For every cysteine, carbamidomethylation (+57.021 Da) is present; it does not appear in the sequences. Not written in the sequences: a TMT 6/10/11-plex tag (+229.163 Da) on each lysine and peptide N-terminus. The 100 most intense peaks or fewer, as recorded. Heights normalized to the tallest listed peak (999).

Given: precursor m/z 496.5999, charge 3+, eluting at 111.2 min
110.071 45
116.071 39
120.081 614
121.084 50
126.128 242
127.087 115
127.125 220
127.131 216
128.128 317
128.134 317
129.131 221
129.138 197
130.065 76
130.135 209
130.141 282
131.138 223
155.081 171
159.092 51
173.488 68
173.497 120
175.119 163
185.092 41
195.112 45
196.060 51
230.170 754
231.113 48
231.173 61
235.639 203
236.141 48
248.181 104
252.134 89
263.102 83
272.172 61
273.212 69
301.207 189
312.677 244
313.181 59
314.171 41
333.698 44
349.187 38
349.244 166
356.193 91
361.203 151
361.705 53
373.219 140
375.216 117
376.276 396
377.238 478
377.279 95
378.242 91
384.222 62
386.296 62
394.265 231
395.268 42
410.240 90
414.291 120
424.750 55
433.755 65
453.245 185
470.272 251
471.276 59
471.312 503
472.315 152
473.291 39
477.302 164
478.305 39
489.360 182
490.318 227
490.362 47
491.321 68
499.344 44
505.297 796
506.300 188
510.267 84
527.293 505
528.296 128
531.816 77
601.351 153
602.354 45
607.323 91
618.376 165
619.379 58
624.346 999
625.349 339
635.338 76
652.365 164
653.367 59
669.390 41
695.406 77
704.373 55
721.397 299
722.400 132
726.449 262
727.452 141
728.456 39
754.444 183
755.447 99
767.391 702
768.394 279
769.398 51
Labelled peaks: y(1) +R 175.119, y(3) +PT 373.219, y(4) +P 470.272, y(4)++ 235.639, y(5) +G 527.293, y(6) +P 624.346, y(6)++ 312.677, y(7) +P 721.397, y(7)++ 361.203, b(1) +F 377.238, b(2) +Q 505.297, b(3) +F 652.365, b(4) +D 767.391, y(3)-NH3 356.193, y(4)-NH3 453.245, y(5)-NH3 510.267, y(6)-NH3 607.323, y(7)-NH3 704.373, b(3)-NH3 635.338, a(1) 349.244, a(2) 477.302, PG-CO internal 127.087, PG internal 155.081, PP internal 195.112, PPG internal 252.134, FD internal 263.102, PPGP internal 349.187, Imm-F 120.081, cleaved tag 230.170, tag reporter 126.128, tag reporter 127.125, tag reporter 127.131, tag reporter 128.128, tag reporter 128.134, tag reporter 129.131, tag reporter 129.138, tag reporter 130.135, tag reporter 130.141, tag reporter 131.138, Imm-F isotope 121.084, cleaved tag isotope 231.173, y(4)++ isotope 236.141, y(6)++ isotope 313.181, y(7)++ isotope 361.705, b(1) isotope 378.242, y(4) isotope 471.276, a(2) isotope 478.305, b(2) isotope 506.300, y(5) isotope 528.296, y(6) isotope 625.349, b(3) isotope 653.367, y(7) isotope 722.400, b(4) isotope 768.394, b(4) 2nd isotope 769.398
Best match: FQFDPPGPPTR
ID confidence: confident, 99%
Intensity explained: 71%

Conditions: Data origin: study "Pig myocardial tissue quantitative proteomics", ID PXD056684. Sample: Sus scrofa domesticus. Conditions of this sample: strain: Large White; material: myocardial tissue. Digestion enzyme: trypsin. Which instrument and fragmentation? Orbitrap Fusion and HCD.